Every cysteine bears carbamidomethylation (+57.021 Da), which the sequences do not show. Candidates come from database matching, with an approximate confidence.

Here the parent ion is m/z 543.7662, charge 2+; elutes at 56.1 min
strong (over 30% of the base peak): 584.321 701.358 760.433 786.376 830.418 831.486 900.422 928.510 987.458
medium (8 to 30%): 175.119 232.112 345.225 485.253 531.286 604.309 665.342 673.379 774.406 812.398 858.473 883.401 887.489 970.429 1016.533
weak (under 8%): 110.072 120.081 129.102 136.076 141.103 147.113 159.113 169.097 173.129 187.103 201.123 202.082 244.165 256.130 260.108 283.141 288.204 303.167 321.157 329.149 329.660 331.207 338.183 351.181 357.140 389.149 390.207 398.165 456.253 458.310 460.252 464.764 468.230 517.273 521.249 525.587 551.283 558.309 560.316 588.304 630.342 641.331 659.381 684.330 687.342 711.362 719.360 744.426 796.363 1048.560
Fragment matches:
175.12: y1
338.18: y2
485.25: y3
584.32: y4
786.38: y6
900.42: y7
987.46: y8
321.16: y2-NH3
468.23: y3-NH3
883.40: y7-NH3
970.43: y8-NH3
169.10: b2-H2O
283.14: b3-H2O
159.11: a2
120.08: imm(F)
136.08: imm(Y)
Interpretation: VSNSDVFYR (prob. 0.99)
PTMs: none
Theoretical neutral mass: 1085.5142 Da
Mass error: +3.4 ppm
Share of listed intensity explained: 30%
Cleavages seen: 7 of 8
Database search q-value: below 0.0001
Protein: Clathrin heavy chain (BN1205_084360, B9PTE8)
Taxon: Toxoplasma gondii
Neutral mass: 1085.518 Da
Order taken from the database: S4-D5

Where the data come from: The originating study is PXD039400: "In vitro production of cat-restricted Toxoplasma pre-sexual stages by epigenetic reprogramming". The study covers Homo sapiens and Toxoplasma gondii RH. Experimental condition: strain: RH AP2XII-1 mAID / AP2XI-2 mAID; material: infected human foreskin fibroblast cells; genotype: AP2XII-1 and AP2XI-2 conditional double knockdown (auxin-inducible degron); treatment: indole-3-acetic acid (AP2 depletion); time: 48 h; medium: DMEM with 10% fetal bovine serum. The proteins underwent trypsin digestion. Recorded on Q Exactive HF.